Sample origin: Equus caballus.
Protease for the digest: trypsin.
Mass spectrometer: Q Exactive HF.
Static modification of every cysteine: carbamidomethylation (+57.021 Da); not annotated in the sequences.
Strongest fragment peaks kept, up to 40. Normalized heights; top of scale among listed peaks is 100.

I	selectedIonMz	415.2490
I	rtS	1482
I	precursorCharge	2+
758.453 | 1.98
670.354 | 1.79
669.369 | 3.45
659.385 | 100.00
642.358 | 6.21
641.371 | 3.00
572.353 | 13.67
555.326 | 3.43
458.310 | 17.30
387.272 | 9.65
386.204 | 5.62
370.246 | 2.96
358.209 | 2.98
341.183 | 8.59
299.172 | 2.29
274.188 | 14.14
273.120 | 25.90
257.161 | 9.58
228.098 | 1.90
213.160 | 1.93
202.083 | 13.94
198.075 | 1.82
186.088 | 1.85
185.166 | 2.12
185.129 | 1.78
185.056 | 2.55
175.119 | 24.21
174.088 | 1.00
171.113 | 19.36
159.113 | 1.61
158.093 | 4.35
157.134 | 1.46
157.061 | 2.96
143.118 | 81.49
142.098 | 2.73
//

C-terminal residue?
Arginine [R].

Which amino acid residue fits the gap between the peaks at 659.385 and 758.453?
The distance between the peaks is 99.068, which fits the residue mass of valine (V), 99.068.

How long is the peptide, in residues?
8 residues long.

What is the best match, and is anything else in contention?
AVSNAIVR
How sure: confident

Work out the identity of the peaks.
- y1, 175.119
- y2, 274.188
- y3, 387.272
- y4, 458.310
- y5, 572.353
- y6, 659.385
- y7, 758.453
- b2, 171.113
- y1-NH3, 158.093
- y2-NH3, 257.161
- y3-NH3, 370.246
- y5-NH3, 555.326
- y6-H2O, 641.371
- y6-NH3, 642.358
- a2, 143.118
- internal-AI-CO, 157.134
- internal-SN-CO, 174.088
- internal-AI, 185.129
- internal-IV-CO, 185.166
- internal-NA, 186.088
- internal-SN, 202.083
- internal-IV, 213.160
- internal-SNA, 273.120
- internal-NAI, 299.172
- internal-SNAI, 386.204

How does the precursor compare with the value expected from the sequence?
Computed m/z 415.2482, giving +2.0 ppm error.

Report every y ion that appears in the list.
y1, y2, y3, y4, y5, y6 and y7.

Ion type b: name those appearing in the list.
b2.

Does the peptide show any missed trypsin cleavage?
None present.